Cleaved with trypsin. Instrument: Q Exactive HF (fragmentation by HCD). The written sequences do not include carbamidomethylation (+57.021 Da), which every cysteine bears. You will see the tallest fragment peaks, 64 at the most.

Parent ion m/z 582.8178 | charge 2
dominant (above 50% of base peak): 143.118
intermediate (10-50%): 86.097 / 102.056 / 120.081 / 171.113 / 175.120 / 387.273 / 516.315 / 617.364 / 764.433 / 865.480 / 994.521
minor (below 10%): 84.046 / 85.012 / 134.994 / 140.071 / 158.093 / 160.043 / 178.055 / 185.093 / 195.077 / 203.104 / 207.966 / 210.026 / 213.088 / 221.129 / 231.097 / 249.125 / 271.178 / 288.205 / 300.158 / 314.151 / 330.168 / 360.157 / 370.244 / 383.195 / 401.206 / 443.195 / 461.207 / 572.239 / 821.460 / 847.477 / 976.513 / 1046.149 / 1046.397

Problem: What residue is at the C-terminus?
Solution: Arginine, R.

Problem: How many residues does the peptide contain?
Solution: A total of 10 residues.

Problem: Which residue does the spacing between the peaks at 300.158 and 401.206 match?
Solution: The residue matching the gap of 101.048 is threonine (T), residue mass 101.048.

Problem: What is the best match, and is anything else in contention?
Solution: GIETFTEVLR (99%)

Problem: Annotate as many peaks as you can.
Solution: 143.12 is a2 | 617.36 is y5 | 865.48 is y7 | 171.11 is b2 | 994.52 is y8 | 764.43 is y6 | 86.10 is L/I immonium | 175.12 is y1 | 387.27 is y3 | 120.08 is F immonium | 516.32 is y4 | 102.06 is E immonium | 213.09 is internal-ET-18 | 976.51 is y8-18 | 231.10 is internal-ET | 288.21 is y2 | 221.13 is internal-TF-28 | 203.10 is internal-ET-28 | 84.05 is E-18 immonium | 249.13 is internal-TF | 300.16 is b3 | 271.18 is y2-17 | 383.20 is b4-18 | 158.09 is y1-17 | 330.17 is internal-TEV | 847.48 is y7-18 | 370.24 is y3-17 | 401.21 is b4

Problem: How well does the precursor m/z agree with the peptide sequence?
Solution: The deviation from the calculated m/z of 582.8166 is +2.1 ppm.

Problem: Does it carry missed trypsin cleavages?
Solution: None.

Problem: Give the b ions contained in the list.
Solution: b2, b3 and b4.

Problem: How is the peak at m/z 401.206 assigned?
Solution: That peak, m/z 401.206, is b4: the first 4 residues (GIET), charge 1+.